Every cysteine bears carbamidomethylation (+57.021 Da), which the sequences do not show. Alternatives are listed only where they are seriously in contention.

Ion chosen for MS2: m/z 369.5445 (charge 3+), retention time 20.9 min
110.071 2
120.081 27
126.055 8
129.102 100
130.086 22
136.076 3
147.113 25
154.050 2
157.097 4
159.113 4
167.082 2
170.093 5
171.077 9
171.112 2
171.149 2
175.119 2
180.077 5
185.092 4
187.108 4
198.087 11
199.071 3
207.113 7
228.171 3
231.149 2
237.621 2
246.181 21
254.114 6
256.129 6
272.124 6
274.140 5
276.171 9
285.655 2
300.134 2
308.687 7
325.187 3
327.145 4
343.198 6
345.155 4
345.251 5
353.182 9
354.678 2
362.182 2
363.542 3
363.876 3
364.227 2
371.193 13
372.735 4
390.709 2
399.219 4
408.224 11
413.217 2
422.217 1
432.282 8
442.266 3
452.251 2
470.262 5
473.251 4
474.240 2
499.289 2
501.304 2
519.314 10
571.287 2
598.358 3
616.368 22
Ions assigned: 120.081 (imm F) | 129.102 (y1-H2O) | 130.086 (y1-NH3) | 147.113 (y1) | 157.097 (int(PS-CO)) | 159.113 (int(SV-CO)) | 167.082 (int(PS-H2O)) | 185.092 (int(PS)) | 187.108 (int(SV)) | 198.087 (b2-H2O) | 199.071 (b2-NH3) | 228.171 (y2-H2O) | 237.621 (b4-NH3(2+)) | 246.181 (y2) | 254.114 (int(PSS-H2O)) | 256.129 (int(SSV-H2O)) | 272.124 (int(PSS)) | 274.140 (int(SSV)) | 276.171 (int(FK)) | 285.655 (b5-H2O(2+)) | 308.687 (y6(2+)) | 345.155 (b3-H2O) | 345.251 (y3) | 363.542 (prec-H2O(3+)) | 363.876 (prec-H2O(3+) 13C) | 371.193 (int(PSSV)) | 372.735 (y7(2+)) | 422.217 (b8-H2O(2+)) | 432.282 (y4) | 470.262 (int(PSSVV)) | 473.251 (b4-H2O) | 474.240 (b4-NH3) | 501.304 (y5-H2O) | 519.314 (y5) | 571.287 (b5-NH3) | 598.358 (y6-H2O) | 616.368 (y6)
Hits: {"QSFKPSSVVK": 0.99}
Modifications: none; Calculated monoisotopic mass: 1105.6132 Da; Precursor error: -1.3 ppm; Backbone bonds with an ion: 7 of 9; Residues the ladder does not order: Q1-F3

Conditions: Recorded for this sample: run type: standard. Peptides were fragmented with HCD. Sample: chemically synthesised peptides.